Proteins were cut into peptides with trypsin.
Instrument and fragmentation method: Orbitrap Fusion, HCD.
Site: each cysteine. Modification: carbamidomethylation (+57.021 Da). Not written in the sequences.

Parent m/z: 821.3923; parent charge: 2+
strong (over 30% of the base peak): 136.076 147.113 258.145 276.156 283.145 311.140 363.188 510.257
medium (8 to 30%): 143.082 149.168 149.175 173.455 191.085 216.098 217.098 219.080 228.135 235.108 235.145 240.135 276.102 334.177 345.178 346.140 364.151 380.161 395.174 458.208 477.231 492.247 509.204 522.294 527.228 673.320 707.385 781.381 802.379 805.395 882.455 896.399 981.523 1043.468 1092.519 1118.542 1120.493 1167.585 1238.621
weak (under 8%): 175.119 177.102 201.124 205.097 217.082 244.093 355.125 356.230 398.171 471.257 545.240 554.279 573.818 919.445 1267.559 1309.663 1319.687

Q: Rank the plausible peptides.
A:
- KVQDQFDGSDFVEK | 99%

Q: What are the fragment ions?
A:
| m/z | ion |
|---|---|
| 258.145 | y(2)-H2O |
| 147.113 | y(1) |
| 276.156 | y(2) |
| 1120.493 | b(10) |
| 781.381 | y(7) |
| 522.294 | y(4) |
| 896.399 | y(8) |
| 1043.468 | y(9) |
| 1267.559 | b(11) |
| 471.257 | b(4) |
| 356.230 | b(3) |
Another precursor seems to contribute: SMGFVAQNTNISNEK/2 at m/z 820.39, with b(2) 219.080, b(3) 276.102, y(4) 477.231, y(8) 919.445, y(10) 1118.542